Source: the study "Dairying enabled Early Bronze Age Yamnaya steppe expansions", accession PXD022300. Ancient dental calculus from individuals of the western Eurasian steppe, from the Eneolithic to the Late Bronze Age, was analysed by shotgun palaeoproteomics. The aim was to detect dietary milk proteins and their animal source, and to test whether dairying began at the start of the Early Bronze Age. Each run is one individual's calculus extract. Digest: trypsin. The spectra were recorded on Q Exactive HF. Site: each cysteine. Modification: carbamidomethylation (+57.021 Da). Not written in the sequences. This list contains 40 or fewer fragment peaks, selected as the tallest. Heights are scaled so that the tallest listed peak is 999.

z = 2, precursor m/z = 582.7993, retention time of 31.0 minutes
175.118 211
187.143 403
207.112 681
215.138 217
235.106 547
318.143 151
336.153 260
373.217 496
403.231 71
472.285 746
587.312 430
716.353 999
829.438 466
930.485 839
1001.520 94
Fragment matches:
y1 +R	175.118
y3 +PT	373.217
y4 +V	472.285
y5 +D	587.312
y6 +E	716.353
y7 +L	829.438
y8 +T	930.485
y9 +A	1001.520
b2 +YA	235.106
b3 +T	336.153
b3-18	318.143
a2	207.112
int(TL-28)	187.143
int(TL)	215.138
Match: YATLEDVPTR 99%
PTMs: none
Formula: C51H81N13O18
Theoretical neutral mass: 1163.5823 Da
Share of listed intensity explained: 99%
Cleavages seen: 8 of 9
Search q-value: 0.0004
Measured neutral mass: 1163.584 Da